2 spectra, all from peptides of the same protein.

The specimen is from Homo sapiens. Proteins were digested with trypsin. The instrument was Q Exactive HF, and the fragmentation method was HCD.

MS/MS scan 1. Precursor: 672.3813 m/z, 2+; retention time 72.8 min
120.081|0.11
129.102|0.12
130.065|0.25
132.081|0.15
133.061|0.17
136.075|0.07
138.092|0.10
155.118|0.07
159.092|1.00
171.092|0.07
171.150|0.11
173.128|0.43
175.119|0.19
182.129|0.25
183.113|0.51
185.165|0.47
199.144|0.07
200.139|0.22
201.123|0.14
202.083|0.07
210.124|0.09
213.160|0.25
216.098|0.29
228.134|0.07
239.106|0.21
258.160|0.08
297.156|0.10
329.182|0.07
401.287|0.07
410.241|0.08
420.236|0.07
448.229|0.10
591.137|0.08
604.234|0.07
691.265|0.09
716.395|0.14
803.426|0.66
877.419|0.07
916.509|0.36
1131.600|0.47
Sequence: LVSQISAEDLLR
Probability correct: 99%
Fragment matches: {"y1": 175.12, "a2": 185.17, "b2": 213.16, "internal-SQI": 329.18, "y3": 401.29, "b4-H2O": 410.24, "y6": 716.40, "y7": 803.43, "y8": 916.51, "y10": 1131.60}

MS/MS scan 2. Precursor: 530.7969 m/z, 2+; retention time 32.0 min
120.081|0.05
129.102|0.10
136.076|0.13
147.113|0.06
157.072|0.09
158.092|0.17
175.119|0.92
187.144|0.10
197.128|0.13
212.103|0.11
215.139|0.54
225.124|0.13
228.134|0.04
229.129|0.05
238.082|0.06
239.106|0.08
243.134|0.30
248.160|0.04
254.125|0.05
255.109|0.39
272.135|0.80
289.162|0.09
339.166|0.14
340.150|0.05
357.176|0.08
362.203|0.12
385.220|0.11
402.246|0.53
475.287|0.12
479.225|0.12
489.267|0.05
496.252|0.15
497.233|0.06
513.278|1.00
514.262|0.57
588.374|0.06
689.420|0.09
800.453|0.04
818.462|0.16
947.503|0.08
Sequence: LEETLLNTK
Probability correct: 99%
Fragment matches: {"y1-H2O": 129.10, "y1": 147.11, "a2": 215.14, "b2-H2O": 225.12, "b2": 243.13, "y2": 248.16, "y3": 362.20, "y4": 475.29, "y5": 588.37, "y6": 689.42, "y7-H2O": 800.45, "y7": 818.46, "y8": 947.50}

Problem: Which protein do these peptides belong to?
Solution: Ephrin type-B receptor 4 (EPHB4, P54760).

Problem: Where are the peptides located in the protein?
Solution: LEETLLNTK (16-24), LVSQISAEDLLR (938-949).

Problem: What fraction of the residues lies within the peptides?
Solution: 2% coverage, from 21 of 987 residues.